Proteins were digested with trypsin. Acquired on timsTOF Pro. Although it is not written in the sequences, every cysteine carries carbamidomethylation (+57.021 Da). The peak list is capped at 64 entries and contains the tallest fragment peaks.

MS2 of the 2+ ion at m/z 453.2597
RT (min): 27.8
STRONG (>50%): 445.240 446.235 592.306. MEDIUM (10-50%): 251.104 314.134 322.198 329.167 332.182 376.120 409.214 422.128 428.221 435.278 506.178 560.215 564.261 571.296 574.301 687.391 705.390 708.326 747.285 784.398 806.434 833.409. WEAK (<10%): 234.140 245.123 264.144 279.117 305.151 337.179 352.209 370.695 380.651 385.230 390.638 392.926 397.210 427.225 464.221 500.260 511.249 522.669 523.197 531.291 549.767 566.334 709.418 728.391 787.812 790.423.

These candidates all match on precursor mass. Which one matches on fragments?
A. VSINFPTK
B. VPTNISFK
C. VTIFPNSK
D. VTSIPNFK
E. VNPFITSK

Option: C; peptide: VTIFPNSK.

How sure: firm, 99%
Interpreted peaks: y4-H2O at 427.225, y4-NH3 at 428.221, y4 at 445.240, y5-H2O at 574.301, y5 at 592.306, y6-H2O at 687.391, y6 at 705.390, y7 at 806.434